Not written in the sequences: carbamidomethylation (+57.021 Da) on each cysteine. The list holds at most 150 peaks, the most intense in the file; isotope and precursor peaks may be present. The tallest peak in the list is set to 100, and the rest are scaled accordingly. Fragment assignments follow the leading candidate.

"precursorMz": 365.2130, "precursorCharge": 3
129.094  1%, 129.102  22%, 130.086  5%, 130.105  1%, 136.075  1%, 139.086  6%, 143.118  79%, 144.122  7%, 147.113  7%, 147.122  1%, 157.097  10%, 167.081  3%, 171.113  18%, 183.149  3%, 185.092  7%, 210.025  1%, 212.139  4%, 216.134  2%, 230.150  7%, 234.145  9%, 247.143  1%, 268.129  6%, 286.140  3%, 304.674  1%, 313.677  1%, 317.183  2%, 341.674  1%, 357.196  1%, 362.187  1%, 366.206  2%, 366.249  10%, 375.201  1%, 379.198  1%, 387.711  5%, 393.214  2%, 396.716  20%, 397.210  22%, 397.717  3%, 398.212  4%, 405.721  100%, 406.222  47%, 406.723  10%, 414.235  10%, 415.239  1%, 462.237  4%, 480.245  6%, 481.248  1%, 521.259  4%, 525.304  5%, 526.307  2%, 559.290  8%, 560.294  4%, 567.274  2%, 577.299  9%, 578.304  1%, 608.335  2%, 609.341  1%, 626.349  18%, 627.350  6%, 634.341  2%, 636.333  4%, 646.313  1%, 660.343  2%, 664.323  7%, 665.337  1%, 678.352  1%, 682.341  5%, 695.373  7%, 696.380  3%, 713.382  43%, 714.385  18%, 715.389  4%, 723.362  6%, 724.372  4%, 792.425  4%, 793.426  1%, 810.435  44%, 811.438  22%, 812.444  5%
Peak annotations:
* 129.102 = y1-H2O
* 130.086 = y1-NH3
* 130.105 = y1-H2O iso1
* 136.075 = immonium Y
* 143.118 = a2
* 144.122 = a2 iso1
* 147.113 = y1
* 157.097 = int. PS-CO
* 167.081 = int. PS-H2O
* 171.113 = b2
* 185.092 = int. PS
* 212.139 = int. TK-H2O
* 216.134 = y2-H2O
* 230.150 = int. TK
* 234.145 = y2
* 268.129 = int. PST-H2O
* 286.140 = int. PST
* 304.674 = y5-H2O++
* 313.677 = y5++
* 317.183 = int. STK
* 357.196 = y6++
* 375.201 = int. TKY-H2O
* 379.198 = y3-H2O
* 393.214 = int. TKY
* 396.716 = y7-H2O++
* 397.210 = y3
* 398.212 = y3 iso1
* 405.721 = y7++
* 406.222 = y7++ iso1
* 406.723 = y7++ iso2
* 414.235 = int. PSTK
* 415.239 = int. PSTK iso1
* 480.245 = int. STKY
* 481.248 = int. STKY iso1
* 525.304 = y4
* 526.307 = y4 iso1
* 577.299 = int. PSTKY
* 578.304 = int. PSTKY iso1
* 608.335 = y5-H2O
* 609.341 = y5-H2O iso1
* 626.349 = y5
* 627.350 = y5 iso1
* 695.373 = y6-H2O
* 696.380 = y6-H2O iso1
* 713.382 = y6
* 714.385 = y6 iso1
* 715.389 = y6 iso2
* 792.425 = y7-H2O
* 793.426 = y7-H2O iso1
* 810.435 = y7
* 811.438 = y7 iso1
* 812.444 = y7 iso2
Top candidate: IGIPSTKYSK
Est. probability: 0.99
PTMs: none; Molecular formula: C50H84N12O15; Precursor error: -0.7 ppm; Cleavages seen: 8 of 9; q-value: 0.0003; Protein: Endoribonuclease Dicer (Dicer1, Q8R418); Protein positions: 907-916; Measured neutral mass: 1092.617 Da; Order taken from the database: I1-G2

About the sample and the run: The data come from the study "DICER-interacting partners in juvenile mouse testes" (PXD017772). organism=Mus musculus. The study asks which proteins interact with the endonuclease DICER in male germ cells, as part of work on DICER's role in processing pericentric major satellite repeat transcripts during spermatogenesis. DICER was immunoprecipitated from juvenile mouse testis lysate in two replicates and compared with a rabbit IgG control immunoprecipitation. Sample conditions: material: testis lysate; time: 17-18 days postpartum; treatment: anti-DICER immunoprecipitation; extract: immunoprecipitate, on-bead trypsin digest. Proteolysis: trypsin. Mass spectrometer: Q Exactive HF-X. Fragmentation method: HCD.